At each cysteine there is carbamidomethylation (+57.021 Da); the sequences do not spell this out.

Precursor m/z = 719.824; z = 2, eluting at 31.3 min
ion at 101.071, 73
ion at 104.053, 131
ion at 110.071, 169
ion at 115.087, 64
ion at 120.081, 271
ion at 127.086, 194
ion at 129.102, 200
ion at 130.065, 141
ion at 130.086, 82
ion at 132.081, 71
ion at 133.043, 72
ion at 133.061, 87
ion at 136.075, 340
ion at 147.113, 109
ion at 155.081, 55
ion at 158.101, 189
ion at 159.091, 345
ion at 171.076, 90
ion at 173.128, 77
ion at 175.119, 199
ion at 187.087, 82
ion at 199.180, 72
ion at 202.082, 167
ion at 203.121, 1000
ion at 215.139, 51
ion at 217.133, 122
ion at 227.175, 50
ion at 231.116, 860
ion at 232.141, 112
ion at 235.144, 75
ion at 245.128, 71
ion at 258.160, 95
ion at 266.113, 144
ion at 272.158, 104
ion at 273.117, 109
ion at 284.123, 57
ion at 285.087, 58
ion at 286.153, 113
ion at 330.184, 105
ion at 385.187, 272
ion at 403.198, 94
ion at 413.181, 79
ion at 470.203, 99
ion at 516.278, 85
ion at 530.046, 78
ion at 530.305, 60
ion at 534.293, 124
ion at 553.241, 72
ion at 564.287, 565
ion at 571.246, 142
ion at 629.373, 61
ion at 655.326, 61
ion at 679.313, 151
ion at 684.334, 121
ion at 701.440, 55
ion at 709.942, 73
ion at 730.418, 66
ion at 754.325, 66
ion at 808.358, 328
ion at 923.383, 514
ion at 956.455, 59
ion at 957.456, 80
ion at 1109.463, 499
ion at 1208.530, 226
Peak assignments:
101.07,immonium Q
104.05,immonium M
120.08,immonium F
159.09,immonium W
175.12,y1
203.12,a2
231.12,b2
232.14,y2
258.16,int(VW-CO)
286.15,int(VW)
330.18,b3
564.29,y5
679.31,y6
808.36,y7
923.38,y8
1109.46,y9
1208.53,y10
Top candidate: MVVWDEDGFQGR
Assignment confidence: 99%
Modifications: none
Bonds covered: 8 of 11
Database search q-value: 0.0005
Precursor neutral mass: 1437.633 Da

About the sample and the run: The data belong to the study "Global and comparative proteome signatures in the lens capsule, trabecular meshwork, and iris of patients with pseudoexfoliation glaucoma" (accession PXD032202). Sample species: Homo sapiens. Label-free proteomics of human eye tissues (lens capsule, trabecular meshwork, iris) from patients with pseudoexfoliation, pseudoexfoliation glaucoma and controls. The design compares glaucoma with pseudoexfoliation and with controls to find protein markers. Recorded for this sample: clinical group: pseudoexfoliation glaucoma. Proteins were proteolysed with trypsin. Mass spectrometer: Q Exactive. Fragmentation method: HCD.